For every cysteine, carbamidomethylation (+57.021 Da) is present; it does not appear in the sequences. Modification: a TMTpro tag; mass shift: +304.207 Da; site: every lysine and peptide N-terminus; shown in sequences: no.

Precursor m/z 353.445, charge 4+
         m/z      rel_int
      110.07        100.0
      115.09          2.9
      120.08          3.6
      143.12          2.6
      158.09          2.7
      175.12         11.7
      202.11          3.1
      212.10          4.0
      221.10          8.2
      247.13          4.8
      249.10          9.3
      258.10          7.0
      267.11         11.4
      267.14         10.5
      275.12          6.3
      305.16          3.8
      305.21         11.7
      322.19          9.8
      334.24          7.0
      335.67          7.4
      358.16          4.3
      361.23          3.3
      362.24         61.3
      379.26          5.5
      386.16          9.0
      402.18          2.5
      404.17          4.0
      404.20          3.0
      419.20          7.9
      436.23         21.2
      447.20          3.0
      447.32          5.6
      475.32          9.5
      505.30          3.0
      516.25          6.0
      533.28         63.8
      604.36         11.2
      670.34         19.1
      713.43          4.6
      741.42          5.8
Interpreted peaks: 175.12 = y1 +R | 322.19 = y2 +F | 436.23 = y3 +N | 533.28 = y4 +P | 267.14 = y4^2 | 670.34 = y5 +H | 335.67 = y5^2 | 404.20 = y6^2 +H | 362.24 = b1 +G | 475.32 = b2 +I | 604.36 = b3 +E | 741.42 = b4 +H | 158.09 = y1-NH3 | 305.16 = y2-NH3 | 419.20 = y3-NH3 | 516.25 = y4-NH3 | 334.24 = a1 | 447.32 = a2 | 713.43 = a4 | 212.10 = internal PN | 247.13 = internal HH-CO | 249.10 = internal EH-H2O | 267.11 = internal EH | 275.12 = internal HH | 386.16 = internal EHH-H2O | 404.17 = internal EHH | 110.07 = immonium H | 120.08 = immonium F | 305.21 = tag ion
Sequence: GIEHHPNFR
Est. probability: 0.99
Chemical formula: C57[13C]7H96N18[15N]2O16; Calculated mass: 1409.7489 Da; Cleavages seen: 8 of 8; Source protein: Bifunctional UDP-N-acetylglucosamine 2-epimerase/N-acetylmannosamine kinase (GNE, Q9Y223)

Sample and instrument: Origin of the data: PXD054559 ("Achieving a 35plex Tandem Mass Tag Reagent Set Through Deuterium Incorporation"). Origin (species): Homo sapiens. Sample details: material: cells. The protease used was trypsin. Method used for fragmentation: HCD.